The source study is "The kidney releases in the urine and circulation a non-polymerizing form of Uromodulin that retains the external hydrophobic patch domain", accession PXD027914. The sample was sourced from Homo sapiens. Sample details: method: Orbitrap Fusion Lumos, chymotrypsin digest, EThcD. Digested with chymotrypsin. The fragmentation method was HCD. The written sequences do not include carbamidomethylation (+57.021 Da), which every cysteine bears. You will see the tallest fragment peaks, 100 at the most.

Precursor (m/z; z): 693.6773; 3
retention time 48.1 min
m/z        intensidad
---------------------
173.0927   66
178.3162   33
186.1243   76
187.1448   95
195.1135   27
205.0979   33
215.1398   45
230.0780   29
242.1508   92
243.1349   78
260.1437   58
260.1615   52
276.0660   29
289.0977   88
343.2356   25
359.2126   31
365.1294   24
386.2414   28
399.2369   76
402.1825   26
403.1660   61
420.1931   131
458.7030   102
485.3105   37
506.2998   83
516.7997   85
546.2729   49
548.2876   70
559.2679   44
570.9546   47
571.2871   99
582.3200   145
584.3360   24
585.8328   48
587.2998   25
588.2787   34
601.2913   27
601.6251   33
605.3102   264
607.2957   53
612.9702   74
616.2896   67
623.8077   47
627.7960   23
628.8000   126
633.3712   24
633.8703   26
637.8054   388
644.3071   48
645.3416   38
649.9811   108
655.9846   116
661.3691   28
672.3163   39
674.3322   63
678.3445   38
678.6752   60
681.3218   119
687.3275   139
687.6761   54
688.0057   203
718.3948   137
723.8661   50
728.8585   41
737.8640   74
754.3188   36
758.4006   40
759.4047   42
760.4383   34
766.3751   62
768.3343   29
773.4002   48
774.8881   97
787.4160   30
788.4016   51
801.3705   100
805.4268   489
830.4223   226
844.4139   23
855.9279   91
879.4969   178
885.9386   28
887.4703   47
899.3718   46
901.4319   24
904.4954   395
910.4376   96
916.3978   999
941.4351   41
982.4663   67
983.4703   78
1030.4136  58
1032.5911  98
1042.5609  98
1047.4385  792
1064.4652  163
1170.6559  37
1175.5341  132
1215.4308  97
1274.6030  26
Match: RLECGANDMKVSLGKCQL 0.99
Chemical formula: C84H147N27O28S3 | Calculated monoisotopic mass: 2078.0071 Da | Share of listed intensity explained: 70% | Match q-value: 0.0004 | From protein: Uromodulin (UMOD, P07911) | Position in protein: 332-349 | Taxon: Homo sapiens | Residues the ladder does not order: R1-E3, Q17-L18
Peaks accounted for:
260.1615,y2
420.1931,y3
548.2876,y4
605.3102,y5
718.3948,y6
805.4268,y7
904.4954,y8
1032.5911,y9
516.7997,y9^2
582.3200,y10^2
399.2369,b3
559.2679,b4
616.2896,b5
687.3275,b6
801.3705,b7
916.3978,b8
458.7030,b8^2
1047.4385,b9
1175.5341,b10
1274.6030,b11
637.8054,b11^2
681.3218,b12^2
737.8640,b13^2
766.3751,b14^2
830.4223,b15^2
910.4376,b16^2
242.1508,y2-H2O
243.1349,y2-NH3
402.1825,y3-H2O
403.1660,y3-NH3
787.4160,y7-H2O
788.4016,y7-NH3
887.4703,y8-NH3
723.8661,y13-NH3^2
899.3718,b8-NH3
1030.4136,b9-NH3
628.8000,b11-H2O^2
672.3163,b12-H2O^2
728.8585,b13-H2O^2
901.4319,b16-H2O^2
687.6761,precursor-H2O^3
688.0057,precursor-NH3^3
186.1243,internal GK
230.0780,internal ND
260.1437,internal MK
289.0977,internal CQ
359.2126,internal MKV
386.2414,internal SLGK